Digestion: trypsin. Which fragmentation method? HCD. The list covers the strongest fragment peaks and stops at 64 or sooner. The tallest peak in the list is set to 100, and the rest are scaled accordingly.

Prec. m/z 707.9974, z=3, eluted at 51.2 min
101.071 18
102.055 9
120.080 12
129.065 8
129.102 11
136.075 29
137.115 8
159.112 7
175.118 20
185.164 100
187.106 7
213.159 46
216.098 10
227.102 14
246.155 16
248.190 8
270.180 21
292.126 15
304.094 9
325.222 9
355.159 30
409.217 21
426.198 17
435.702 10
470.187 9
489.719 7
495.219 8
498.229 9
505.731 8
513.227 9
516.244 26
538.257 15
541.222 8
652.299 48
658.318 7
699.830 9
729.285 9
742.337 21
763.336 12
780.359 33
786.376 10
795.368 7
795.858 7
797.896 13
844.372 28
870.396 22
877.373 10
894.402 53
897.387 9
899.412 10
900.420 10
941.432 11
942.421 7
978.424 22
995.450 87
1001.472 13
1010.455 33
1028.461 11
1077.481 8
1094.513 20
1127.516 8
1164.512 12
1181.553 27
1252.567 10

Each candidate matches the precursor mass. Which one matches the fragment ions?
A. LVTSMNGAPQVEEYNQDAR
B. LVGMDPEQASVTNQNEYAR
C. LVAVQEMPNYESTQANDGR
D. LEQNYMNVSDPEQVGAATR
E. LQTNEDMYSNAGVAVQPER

B, sequence LVGMDPEQASVTNQNEYAR.

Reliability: 99%
Peak annotations:
  175.12 y1
  246.16 y2
  409.22 y3
  538.26 y4
  652.30 y5
  780.36 y6
  894.40 y7
  995.45 y8
  498.23 y8^2
  1094.51 y9
  1181.55 y10
  1252.57 y11
  213.16 b2
  270.18 b3
  516.24 b5
  742.34 b7
  870.40 b8
  941.43 b9
  1028.46 b10
  1127.52 b11
  763.34 y6-NH3
  877.37 y7-NH3
  978.42 y8-NH3
  489.72 y8-NH3^2
  1077.48 y9-NH3
  1164.51 y10-NH3
  795.37 y14-NH3^2
  1010.46 b10-H2O
  185.16 a2
  159.11 SV-CO internal
  187.11 SV internal
  216.10 TN internal
  227.10 PE internal
  304.09 GMD internal
  355.16 PEQ internal
  426.20 PEQA internal
  470.19 DPEQ internal
  513.23 PEQAS internal
  101.07 immonium Q
  102.06 immonium E
  136.08 immonium Y